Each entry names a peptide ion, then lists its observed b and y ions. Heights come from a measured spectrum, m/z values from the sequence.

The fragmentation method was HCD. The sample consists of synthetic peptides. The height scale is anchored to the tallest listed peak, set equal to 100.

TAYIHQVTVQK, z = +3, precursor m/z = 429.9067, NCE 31
mz 147.113 abund 63 = y1
mz 173.092 abund 39 = b2
mz 275.171 abund 13 = y2
mz 336.155 abund 5 = b3
mz 374.240 abund 9 = y3
mz 420.240 abund 100 = y7(2+)
mz 449.239 abund 4 = b4
mz 475.287 abund 21 = y4
mz 476.782 abund 21 = y8(2+)
mz 558.314 abund 43 = y9(2+)
mz 574.356 abund 15 = y5
mz 593.833 abund 34 = y10(2+)
mz 702.414 abund 26 = y6
mz 813.425 abund 7 = b7
mz 839.473 abund 30 = y7

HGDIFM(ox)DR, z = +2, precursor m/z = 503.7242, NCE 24
mz 175.119 abund 28 = y1
mz 195.088 abund 48 = b2
mz 290.146 abund 2 = y2
mz 310.115 abund 22 = b3
mz 423.199 abund 20 = b4
mz 437.181 abund 4 = y3
mz 570.267 abund 7 = b5
mz 584.250 abund 22 = y4
mz 697.334 abund 26 = y5
mz 717.302 abund 4 = b6
mz 812.361 abund 38 = y6
mz 832.329 abund 18 = b7
mz 869.382 abund 100 = y7

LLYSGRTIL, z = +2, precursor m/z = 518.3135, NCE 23
mz 132.102 abund 7 = y1
mz 227.175 abund 39 = b2
mz 245.186 abund 3 = y2
mz 390.239 abund 5 = b3
mz 396.224 abund 3 = b7(2+)
mz 405.229 abund 14 = y7(2+)
mz 452.766 abund 5 = b8(2+)
mz 461.771 abund 5 = y8(2+)
mz 559.356 abund 9 = y5
mz 646.388 abund 24 = y6
mz 791.441 abund 7 = b7
mz 809.452 abund 100 = y7
mz 904.525 abund 5 = b8
mz 922.536 abund 7 = y8

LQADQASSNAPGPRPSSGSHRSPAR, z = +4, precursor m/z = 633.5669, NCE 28
mz 175.119 abund 1 = y1
mz 242.150 abund 26 = b2
mz 313.187 abund 6 = b3
mz 428.214 abund 2 = b4
mz 515.938 abund 4 = y15(3+)
mz 539.617 abund 2 = y16(3+)
mz 556.273 abund 2 = b5
mz 577.631 abund 1 = y17(3+)
mz 606.642 abund 6 = y18(3+)
mz 627.310 abund 4 = b6
mz 635.653 abund 25 = y19(3+)
mz 659.332 abund 24 = y20(3+)
mz 702.018 abund 16 = y21(3+)
mz 740.360 abund 28 = y22(3+)
mz 764.039 abund 100 = y23(3+)
mz 786.383 abund 1 = b24(3+)
mz 801.374 abund 4 = b8
mz 806.725 abund 2 = y24(3+)

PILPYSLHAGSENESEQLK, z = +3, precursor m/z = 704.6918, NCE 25
mz 147.113 abund 1 = y1
mz 211.144 abund 31 = b2
mz 260.197 abund 2 = y2
mz 324.228 abund 15 = b3
mz 388.255 abund 1 = y3
mz 461.263 abund 3 = b8(2+)
mz 496.782 abund 3 = b9(2+)
mz 525.293 abund 1 = b10(2+)
mz 604.330 abund 1 = y5
mz 664.807 abund 3 = y12(2+)
mz 721.350 abund 1 = y13(2+)
mz 764.866 abund 3 = y14(2+)
mz 784.460 abund 1 = b7
mz 846.397 abund 4 = y15(2+)
mz 847.416 abund 2 = y7
mz 894.924 abund 100 = y16(2+)
mz 951.466 abund 60 = y17(2+)
mz 976.458 abund 1 = y8
mz 1008.008 abund 7 = y18(2+)
mz 1063.490 abund 1 = y9
mz 1120.512 abund 6 = y10
mz 1191.549 abund 5 = y11
mz 1328.608 abund 2 = y12

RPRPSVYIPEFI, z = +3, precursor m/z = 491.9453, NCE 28
mz 132.102 abund 12 = y1
mz 254.161 abund 1 = b2
mz 279.170 abund 10 = y2
mz 410.262 abund 1 = b3
mz 428.743 abund 4 = b7(2+)
mz 485.285 abund 24 = b8(2+)
mz 505.266 abund 1 = y4
mz 533.811 abund 3 = b9(2+)
mz 598.333 abund 100 = b10(2+)
mz 671.867 abund 24 = b11(2+)
mz 856.479 abund 1 = b7
mz 969.563 abund 2 = b8
mz 1195.658 abund 1 = b10

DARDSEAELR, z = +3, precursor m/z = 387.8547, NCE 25
mz 172.090 abund 1 = b3(2+)
mz 175.119 abund 20 = y1
mz 187.071 abund 5 = b2
mz 229.603 abund 3 = b4(2+)
mz 244.645 abund 11 = y4(2+)
mz 273.119 abund 4 = b5(2+)
mz 288.203 abund 75 = y2
mz 337.641 abund 8 = b6(2+)
mz 343.172 abund 7 = b3
mz 373.159 abund 2 = b7(2+)
mz 417.246 abund 85 = y3
mz 458.199 abund 15 = b4
mz 488.283 abund 100 = y4
mz 523.765 abund 8 = y9(2+)
mz 545.231 abund 46 = b5
mz 617.325 abund 8 = y5
mz 674.274 abund 56 = b6
mz 745.311 abund 13 = b7
mz 874.354 abund 1 = b8

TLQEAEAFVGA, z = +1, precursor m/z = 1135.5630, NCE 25
mz 343.198 abund 6 = b3
mz 472.240 abund 11 = b4
mz 543.277 abund 20 = b5
mz 593.293 abund 3 = y6
mz 664.330 abund 4 = y7
mz 672.320 abund 30 = b6
mz 743.357 abund 72 = b7
mz 793.373 abund 3 = y8
mz 890.425 abund 100 = b8
mz 989.494 abund 77 = b9
mz 1046.515 abund 13 = b10

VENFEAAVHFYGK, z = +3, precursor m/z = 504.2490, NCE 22
mz 147.113 abund 1 = y1
mz 204.134 abund 2 = y2
mz 229.118 abund 34 = b2
mz 326.166 abund 1 = y5(2+)
mz 343.161 abund 4 = b3
mz 367.198 abund 2 = y3
mz 375.700 abund 1 = y6(2+)
mz 411.219 abund 1 = y7(2+)
mz 446.737 abund 5 = y8(2+)
mz 490.230 abund 1 = b4
mz 499.241 abund 2 = b9(2+)
mz 511.259 abund 9 = y9(2+)
mz 514.266 abund 3 = y4
mz 572.775 abund 1 = b10(2+)
mz 584.793 abund 16 = y10(2+)
mz 619.272 abund 1 = b5
mz 641.814 abund 100 = y11(2+)
mz 651.325 abund 4 = y5
mz 690.309 abund 1 = b6
mz 706.336 abund 32 = y12(2+)
mz 750.393 abund 2 = y6
mz 761.346 abund 1 = b7
mz 821.430 abund 3 = y7
mz 860.415 abund 1 = b8
mz 892.468 abund 4 = y8
mz 1021.510 abund 4 = y9
mz 1168.579 abund 1 = y10